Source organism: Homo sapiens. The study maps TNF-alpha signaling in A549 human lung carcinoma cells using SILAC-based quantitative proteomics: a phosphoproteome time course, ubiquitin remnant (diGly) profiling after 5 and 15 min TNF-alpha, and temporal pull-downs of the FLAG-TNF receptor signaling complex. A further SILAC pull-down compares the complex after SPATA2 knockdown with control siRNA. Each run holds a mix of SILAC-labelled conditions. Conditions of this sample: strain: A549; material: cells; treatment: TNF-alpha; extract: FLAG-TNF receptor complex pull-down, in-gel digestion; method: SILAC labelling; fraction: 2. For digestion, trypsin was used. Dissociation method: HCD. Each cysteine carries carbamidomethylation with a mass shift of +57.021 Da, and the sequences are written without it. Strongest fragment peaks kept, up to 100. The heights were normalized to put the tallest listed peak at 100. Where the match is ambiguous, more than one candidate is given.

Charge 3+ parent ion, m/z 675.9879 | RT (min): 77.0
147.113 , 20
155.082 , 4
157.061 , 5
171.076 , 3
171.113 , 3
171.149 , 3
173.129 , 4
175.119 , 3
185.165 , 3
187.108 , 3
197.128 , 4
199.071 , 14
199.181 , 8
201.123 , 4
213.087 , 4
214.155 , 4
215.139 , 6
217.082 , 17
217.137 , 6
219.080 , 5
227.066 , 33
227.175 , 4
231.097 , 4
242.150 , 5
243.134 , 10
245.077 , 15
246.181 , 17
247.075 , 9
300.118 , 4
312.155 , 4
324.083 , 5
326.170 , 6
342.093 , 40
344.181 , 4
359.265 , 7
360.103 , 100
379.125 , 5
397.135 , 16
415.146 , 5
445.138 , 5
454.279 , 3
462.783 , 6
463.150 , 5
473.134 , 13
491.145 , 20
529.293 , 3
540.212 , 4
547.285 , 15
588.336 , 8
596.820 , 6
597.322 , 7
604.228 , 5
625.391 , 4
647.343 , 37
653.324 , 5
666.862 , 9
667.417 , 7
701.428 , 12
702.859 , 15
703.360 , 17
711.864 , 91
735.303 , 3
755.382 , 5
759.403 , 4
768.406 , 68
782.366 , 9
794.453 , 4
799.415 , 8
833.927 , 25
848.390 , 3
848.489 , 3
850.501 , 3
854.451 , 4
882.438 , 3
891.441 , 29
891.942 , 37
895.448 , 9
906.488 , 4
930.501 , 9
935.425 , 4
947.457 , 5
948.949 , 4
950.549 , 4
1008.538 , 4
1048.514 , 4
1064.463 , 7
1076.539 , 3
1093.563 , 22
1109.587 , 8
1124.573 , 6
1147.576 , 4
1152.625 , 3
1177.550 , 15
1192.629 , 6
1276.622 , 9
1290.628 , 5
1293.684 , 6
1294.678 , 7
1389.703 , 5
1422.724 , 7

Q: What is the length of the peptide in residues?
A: 17 amino acid residues.

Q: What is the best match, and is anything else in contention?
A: [Acetyl]-SDDMIETVYNDRGEIVK
ID confidence: almost certain, 99%

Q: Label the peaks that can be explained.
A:
360.103 → b3
711.864 → y12²⁺
768.406 → y13²⁺
342.093 → b3-H2O
647.343 → y11²⁺
891.942 → y15²⁺ iso1
227.066 → b2-H2O
891.441 → y15²⁺
833.927 → y14²⁺
1093.563 → y9
147.113 → y1
491.145 → b4
703.360 → y12-H2O²⁺ iso1
217.082 → a2
246.181 → y2
547.285 → y9²⁺
702.859 → y12-H2O²⁺
245.077 → b2
473.134 → b4-H2O
701.428 → y6
243.134 → int IE
930.501 → y8
247.075 → int DM
597.322 → y10²⁺ iso1
359.265 → y3
1294.678 → y11 iso1
1422.724 → y12
215.139 → int IE-CO
1293.684 → y11
326.170 → int IET-H2O
596.820 → y10²⁺
1192.629 → y10
219.080 → int DM-CO
463.150 → a4
604.228 → b5
344.181 → int IET
213.087 → int ET-H2O
948.949 → y16²⁺
173.129 → int TV-CO
201.123 → int TV
231.097 → int ET
759.403 → y13-H2O²⁺
1076.539 → y9-NH3
882.438 → y15-H2O²⁺

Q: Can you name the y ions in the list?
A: y1, y2, y3, y6, y8, y9, y10, y11, y12, y13, y14, y15 and y16.